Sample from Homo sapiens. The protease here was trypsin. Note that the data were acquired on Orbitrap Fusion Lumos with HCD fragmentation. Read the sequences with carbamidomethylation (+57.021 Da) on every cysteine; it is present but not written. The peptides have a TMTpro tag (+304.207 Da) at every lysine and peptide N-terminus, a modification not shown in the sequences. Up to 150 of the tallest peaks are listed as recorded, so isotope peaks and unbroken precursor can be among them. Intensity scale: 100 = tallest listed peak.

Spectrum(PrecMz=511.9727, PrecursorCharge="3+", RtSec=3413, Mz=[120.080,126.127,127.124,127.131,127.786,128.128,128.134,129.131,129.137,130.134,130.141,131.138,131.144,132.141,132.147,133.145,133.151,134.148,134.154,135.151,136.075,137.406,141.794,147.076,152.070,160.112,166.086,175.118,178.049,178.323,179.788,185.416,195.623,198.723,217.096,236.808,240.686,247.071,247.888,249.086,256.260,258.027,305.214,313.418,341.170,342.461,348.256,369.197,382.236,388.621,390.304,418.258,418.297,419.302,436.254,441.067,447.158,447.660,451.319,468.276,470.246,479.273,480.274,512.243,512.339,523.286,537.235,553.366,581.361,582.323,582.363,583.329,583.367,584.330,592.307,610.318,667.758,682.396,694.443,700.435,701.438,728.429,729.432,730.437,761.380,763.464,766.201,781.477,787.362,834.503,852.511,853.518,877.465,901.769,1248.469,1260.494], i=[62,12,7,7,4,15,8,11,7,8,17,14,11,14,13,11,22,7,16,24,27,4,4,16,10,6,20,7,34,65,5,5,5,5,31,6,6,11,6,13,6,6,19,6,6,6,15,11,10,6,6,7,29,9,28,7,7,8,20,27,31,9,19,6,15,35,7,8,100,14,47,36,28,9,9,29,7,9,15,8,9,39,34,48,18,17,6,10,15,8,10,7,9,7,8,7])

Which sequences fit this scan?
YLLSAVLTGHR - confident

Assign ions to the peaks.
126.127,tag reporter
127.124,tag reporter
127.131,tag reporter
128.128,tag reporter
128.134,tag reporter
129.131,tag reporter
129.137,tag reporter
130.134,tag reporter
130.141,tag reporter
131.138,tag reporter
131.144,tag reporter
132.141,tag reporter
132.147,tag reporter
133.145,tag reporter
133.151,tag reporter
134.148,tag reporter
134.154,tag reporter
135.151,tag reporter
136.075,imm Y
175.118,y1
305.214,tag ion
369.197,y3
468.276,b1
470.246,y4
553.366,a2
581.361,b2
582.363,b2 iso1
583.329,y5
583.367,b2 iso2
584.330,y5 iso1
682.396,y6
694.443,b3
763.464,b4-18
781.477,b4
834.503,b5-18
852.511,b5
853.518,b5 iso1

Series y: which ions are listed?
y1, y3, y4, y5 and y6.

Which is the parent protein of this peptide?
EMILIN-1 (EMILIN1, Q9Y6C2), residues 915 to 925.